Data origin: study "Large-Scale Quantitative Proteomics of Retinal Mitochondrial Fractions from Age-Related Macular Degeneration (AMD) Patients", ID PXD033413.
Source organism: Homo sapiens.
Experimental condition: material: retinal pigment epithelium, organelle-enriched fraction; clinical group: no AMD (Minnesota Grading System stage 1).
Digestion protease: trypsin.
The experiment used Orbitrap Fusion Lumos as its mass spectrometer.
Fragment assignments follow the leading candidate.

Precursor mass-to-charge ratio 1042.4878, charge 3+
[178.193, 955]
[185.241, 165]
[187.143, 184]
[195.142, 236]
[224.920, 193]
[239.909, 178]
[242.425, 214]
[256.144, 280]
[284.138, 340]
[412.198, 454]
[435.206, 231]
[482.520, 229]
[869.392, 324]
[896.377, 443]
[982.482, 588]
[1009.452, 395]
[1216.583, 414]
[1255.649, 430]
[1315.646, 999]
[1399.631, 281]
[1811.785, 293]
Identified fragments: 896.377 y8, 1009.452 y9, 1399.631 y13, 869.392 b7, 435.206 b7^2+, 982.482 b8, 1216.583 b10, 1315.646 b11, 256.144 internal PW-CO, 284.138 internal PW, 412.198 internal PWQ
Proposed peptide: KAFC(+57.02)SFQIYAVPWQGTMTLSKSTC(+57.02)QDA
ID confidence: very likely
Modified residues: carbamidomethylation on C4 and carbamidomethylation on C24
Theoretical neutral mass: 3124.4456 Da
Error: -1.3 ppm
Matched intensity: 61%
Bonds covered: 7 of 26
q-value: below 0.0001
Protein's organism: Homo sapiens
Measured neutral mass: 3124.442 Da